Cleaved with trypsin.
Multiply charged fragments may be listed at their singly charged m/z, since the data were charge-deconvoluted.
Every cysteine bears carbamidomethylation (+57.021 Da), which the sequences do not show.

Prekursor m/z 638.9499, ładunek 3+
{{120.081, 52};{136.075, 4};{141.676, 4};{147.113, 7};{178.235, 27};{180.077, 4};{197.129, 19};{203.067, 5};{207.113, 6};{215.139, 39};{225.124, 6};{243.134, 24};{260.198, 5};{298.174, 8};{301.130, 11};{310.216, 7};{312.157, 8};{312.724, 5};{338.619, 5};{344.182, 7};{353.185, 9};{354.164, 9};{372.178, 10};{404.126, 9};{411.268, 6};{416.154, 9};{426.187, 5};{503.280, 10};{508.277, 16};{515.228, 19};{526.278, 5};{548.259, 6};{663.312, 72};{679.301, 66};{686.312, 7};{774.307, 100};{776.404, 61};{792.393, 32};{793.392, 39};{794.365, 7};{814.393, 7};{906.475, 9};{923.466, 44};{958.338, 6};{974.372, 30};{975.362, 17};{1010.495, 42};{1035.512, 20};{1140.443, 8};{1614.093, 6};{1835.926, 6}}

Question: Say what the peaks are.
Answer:
ion	m/z
imm F	120.081
imm Y	136.075
y1	147.113
internal SD	203.067
y2	260.198
b2	301.130
internal CDQ	404.126
b3	416.154
y4	503.280
b4	515.228
y5	663.312
b7	774.307
y6	776.404
y7	923.466
b9-18	974.372
y8	1010.495

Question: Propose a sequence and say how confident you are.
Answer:
  HYDVGSDMSFLCDQIK, almost certain

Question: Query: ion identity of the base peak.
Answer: m/z 774.307: b7, the first 7 residues (HYDVGSD), charge 1+.

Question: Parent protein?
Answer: dipeptidase E (LOC113493255, A0A7E5VF42, Trichoplusia ni), residues 266 to 281.

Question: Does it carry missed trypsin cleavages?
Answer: None present.

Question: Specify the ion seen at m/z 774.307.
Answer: The signal at m/z 774.307 corresponds to b7, namely the first 7 residues (HYDVGSD), charge 1+.